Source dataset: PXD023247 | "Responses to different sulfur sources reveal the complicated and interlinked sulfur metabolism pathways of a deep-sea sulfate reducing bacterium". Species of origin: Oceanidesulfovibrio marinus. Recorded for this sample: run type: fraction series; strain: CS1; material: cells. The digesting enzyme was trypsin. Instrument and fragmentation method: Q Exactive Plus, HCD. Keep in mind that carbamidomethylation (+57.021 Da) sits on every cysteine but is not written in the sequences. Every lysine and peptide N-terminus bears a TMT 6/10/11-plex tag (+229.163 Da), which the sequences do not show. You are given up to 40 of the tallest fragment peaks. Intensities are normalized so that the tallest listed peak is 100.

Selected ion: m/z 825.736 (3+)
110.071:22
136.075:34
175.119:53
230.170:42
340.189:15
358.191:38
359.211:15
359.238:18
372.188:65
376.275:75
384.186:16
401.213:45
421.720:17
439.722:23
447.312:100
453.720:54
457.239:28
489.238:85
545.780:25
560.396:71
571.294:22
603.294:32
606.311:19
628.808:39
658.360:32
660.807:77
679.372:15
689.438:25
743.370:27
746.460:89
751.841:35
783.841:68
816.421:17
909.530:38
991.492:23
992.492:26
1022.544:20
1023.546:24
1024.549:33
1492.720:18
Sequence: M(+15.99)TQHYALDDMDYGELAK
Confidence: 0.99
Other contenders: none
Modifications: oxidation on M1 | Chemical formula: C102[13C]8H169N23[15N]2O35S2 | Monoisotopic mass: 2474.1863 Da | Share of listed intensity explained: 66% | Bonds covered: 14 of 16 | Source protein: Bacterioferritin (DQK91_16975, A0A6P1ZEG7) | Protein's organism: Oceanidesulfovibrio marinus | Residues the ladder does not order: M1-Q3
Labelled peaks: imm(H) 110.071; imm(Y) 136.075; tag ion 230.170; b4 2+ 372.188; y1 376.275; y2 447.312; b5 2+ 453.720; b6 2+ 489.238; b7 2+ 545.780; y3 560.396; b8 2+ 603.294; b3 606.311; b9 2+ 660.807; b4-CH4SO 679.372; y4 689.438; b4 743.370; y5 746.460; b11 2+ 783.841; y6 909.530; y7 1024.549